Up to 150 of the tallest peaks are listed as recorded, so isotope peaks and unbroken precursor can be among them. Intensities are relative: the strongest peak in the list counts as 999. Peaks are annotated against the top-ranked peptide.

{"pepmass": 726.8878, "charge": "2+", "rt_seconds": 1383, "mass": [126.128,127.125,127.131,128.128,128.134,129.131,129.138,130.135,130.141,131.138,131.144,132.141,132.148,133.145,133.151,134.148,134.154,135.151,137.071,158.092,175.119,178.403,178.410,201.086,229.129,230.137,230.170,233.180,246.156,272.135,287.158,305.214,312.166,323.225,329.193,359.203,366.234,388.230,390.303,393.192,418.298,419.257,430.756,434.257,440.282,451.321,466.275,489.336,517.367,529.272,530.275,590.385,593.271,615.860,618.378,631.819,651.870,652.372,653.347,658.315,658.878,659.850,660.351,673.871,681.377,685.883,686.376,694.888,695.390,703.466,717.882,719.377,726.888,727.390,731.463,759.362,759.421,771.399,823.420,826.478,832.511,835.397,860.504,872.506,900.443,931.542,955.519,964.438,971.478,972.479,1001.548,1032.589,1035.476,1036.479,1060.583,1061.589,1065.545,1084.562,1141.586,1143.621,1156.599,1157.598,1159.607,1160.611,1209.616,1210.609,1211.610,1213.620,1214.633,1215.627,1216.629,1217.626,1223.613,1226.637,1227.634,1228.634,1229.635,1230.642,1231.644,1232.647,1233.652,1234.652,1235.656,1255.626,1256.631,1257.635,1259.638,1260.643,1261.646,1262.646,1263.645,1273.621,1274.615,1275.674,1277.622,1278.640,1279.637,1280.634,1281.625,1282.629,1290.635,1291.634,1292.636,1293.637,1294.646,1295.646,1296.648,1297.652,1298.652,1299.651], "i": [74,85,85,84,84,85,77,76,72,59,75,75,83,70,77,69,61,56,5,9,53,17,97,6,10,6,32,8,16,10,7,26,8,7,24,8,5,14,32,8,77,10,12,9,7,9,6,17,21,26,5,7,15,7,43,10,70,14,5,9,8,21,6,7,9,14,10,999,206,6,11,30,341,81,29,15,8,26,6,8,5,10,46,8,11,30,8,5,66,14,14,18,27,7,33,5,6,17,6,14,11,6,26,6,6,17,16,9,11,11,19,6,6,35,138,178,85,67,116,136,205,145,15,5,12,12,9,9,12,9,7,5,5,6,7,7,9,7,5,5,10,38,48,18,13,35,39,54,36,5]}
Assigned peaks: 175.12 -> y1 +R | 246.16 -> y2 +A | 393.19 -> y3 +M(+15.99) | 593.27 -> y5 +AE | 835.40 -> y7 +IE | 964.44 -> y8 +E | 1035.48 -> y9 +A | 418.30 -> b1 +(+304.21)-I | 489.34 -> b2 +A | 618.38 -> b3 +E | 731.46 -> b4 +I | 860.50 -> b5 +E | 931.54 -> b6 +A | 1060.58 -> b7 +E | 158.09 -> y1-NH3 | 229.13 -> y2-NH3 | 329.19 -> y3-CH4SO | 529.27 -> y5-CH4SO | 658.32 -> y6-CH4SO | 771.40 -> y7-CH4SO | 900.44 -> y8-CH4SO | 971.48 -> y9-CH4SO | 1143.62 -> b8-CH4SO | 390.30 -> a1 | 590.39 -> a3 | 703.47 -> a4 | 832.51 -> a5 | 1032.59 -> a7 | 694.89 -> prec-CH4SO^2 | 717.88 -> prec-H2O^2 | 726.89 -> prec^2 | 305.21 -> tag ion | 126.13 -> tag reporter | 127.13 -> tag reporter | 127.13 -> tag reporter | 128.13 -> tag reporter | 128.13 -> tag reporter | 129.13 -> tag reporter | 129.14 -> tag reporter | 130.14 -> tag reporter | 130.14 -> tag reporter | 131.14 -> tag reporter | 131.14 -> tag reporter | 132.14 -> tag reporter | 132.15 -> tag reporter | 133.15 -> tag reporter | 133.15 -> tag reporter | 134.15 -> tag reporter | 134.15 -> tag reporter | 135.15 -> tag reporter | 530.28 -> y5-CH4SO M+1 | 695.39 -> prec-CH4SO^2 M+1 | 727.39 -> prec^2 M+1 | 972.48 -> y9-CH4SO M+1 | 1036.48 -> y9 M+1 | 1061.59 -> b7 M+1
What it could be:
#1 (+304.21)-IAEIEAEM(+15.99)AR, 90%
Modifications: a TMTpro tag on the N-terminus and oxidation on M8; Chemical formula: C55[13C]7H106N14[15N]2O21S; Share of listed intensity explained: 62%; Cleavages seen: 9 of 9; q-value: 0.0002; Species: Homo sapiens; Precursor neutral mass: 1451.761 Da; Stretches of unproven order: none

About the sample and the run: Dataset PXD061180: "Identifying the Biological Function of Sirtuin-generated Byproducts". Species of origin: Homo sapiens. Experimental condition: strain: HCT116; material: cell lysate; extract: soluble fraction after 48-58 °C heat gradient; multiplexed treatments: water control, O-acetyl-ADP-ribose, ADP-ribose, nicotinamide, NAD, AMP (1 mM each). The digesting enzyme was trypsin. Mass spectrometer: Orbitrap Fusion Lumos. Fragmentation method: HCD.